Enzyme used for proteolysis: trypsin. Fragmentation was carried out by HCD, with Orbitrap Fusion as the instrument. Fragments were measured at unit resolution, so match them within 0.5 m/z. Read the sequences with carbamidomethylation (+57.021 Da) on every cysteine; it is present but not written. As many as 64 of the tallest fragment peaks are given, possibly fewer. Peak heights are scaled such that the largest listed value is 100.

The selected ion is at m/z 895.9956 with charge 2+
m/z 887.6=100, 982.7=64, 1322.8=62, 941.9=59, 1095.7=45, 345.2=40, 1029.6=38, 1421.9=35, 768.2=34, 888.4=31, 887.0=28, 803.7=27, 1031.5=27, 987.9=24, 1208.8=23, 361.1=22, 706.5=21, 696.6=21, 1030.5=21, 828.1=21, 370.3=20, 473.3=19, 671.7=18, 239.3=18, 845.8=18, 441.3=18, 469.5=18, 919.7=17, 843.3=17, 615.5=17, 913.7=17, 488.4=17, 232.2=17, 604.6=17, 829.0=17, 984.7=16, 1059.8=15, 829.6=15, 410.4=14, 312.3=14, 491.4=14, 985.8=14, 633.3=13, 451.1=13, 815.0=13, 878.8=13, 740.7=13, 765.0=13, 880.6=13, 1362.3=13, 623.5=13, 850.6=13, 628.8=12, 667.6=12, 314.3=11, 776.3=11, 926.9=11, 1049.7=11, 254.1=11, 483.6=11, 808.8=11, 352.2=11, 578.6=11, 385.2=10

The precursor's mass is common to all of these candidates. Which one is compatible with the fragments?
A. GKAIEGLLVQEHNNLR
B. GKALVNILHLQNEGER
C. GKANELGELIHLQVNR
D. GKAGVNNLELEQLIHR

GKALVNILHLQNEGER, candidate B.

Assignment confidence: very strong, 99%
Peaks accounted for:
982.7,y8
1322.8,y11
1095.7,y9
1421.9,y12
768.2,y13 2+
887.0,p-H2O 2+
803.7,y14 2+
1208.8,y10
361.1,y3
696.6,b7
370.3,b4
473.3,y4-NH3
239.3,b3-H2O
845.8,y7
441.3,a5
469.5,b5
604.6,y5
1059.8,b10